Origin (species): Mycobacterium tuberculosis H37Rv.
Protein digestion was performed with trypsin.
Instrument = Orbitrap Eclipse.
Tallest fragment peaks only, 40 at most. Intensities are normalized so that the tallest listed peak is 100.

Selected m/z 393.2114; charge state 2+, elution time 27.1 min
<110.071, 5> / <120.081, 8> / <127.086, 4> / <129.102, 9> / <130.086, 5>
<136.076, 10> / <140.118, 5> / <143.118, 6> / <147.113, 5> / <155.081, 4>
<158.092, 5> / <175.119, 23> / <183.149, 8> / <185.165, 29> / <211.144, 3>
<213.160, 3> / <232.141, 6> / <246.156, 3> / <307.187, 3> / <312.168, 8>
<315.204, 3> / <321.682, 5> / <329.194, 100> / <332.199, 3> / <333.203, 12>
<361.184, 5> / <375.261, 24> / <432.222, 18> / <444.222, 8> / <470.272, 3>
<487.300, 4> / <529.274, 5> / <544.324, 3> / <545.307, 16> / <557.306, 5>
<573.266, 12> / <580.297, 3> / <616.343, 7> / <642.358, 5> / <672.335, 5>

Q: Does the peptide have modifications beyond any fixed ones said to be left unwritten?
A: No, none to report.

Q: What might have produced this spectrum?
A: LVEDPGR (0.99)

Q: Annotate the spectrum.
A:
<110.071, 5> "?" / <120.081, 8> "?" / <127.086, 4> "int. PG-28" / <129.102, 9> "?" / <130.086, 5> "?"
<136.076, 10> "?" / <140.118, 5> "?" / <143.118, 6> "?" / <147.113, 5> "?" / <155.081, 4> "int. PG"
<158.092, 5> "y1-17" / <175.119, 23> "y1" / <183.149, 8> "?" / <185.165, 29> "a2" / <211.144, 3> "?"
<213.160, 3> "b2" / <232.141, 6> "y2" / <246.156, 3> "?" / <307.187, 3> "?" / <312.168, 8> "y3-17"
<315.204, 3> "?" / <321.682, 5> "?" / <329.194, 100> "y3" / <332.199, 3> "?" / <333.203, 12> "?"
<361.184, 5> "?" / <375.261, 24> "?" / <432.222, 18> "?" / <444.222, 8> "y4" / <470.272, 3> "?"
<487.300, 4> "?" / <529.274, 5> "?" / <544.324, 3> "?" / <545.307, 16> "?" / <557.306, 5> "?"
<573.266, 12> "y5" / <580.297, 3> "?" / <616.343, 7> "?" / <642.358, 5> "?" / <672.335, 5> "y6"

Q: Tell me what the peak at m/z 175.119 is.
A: The identity of the m/z 175.119 peak is y1: the last residue (R), charge 1+.

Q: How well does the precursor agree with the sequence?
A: The calculated value is m/z 393.2112, and the resulting error is +0.4 ppm.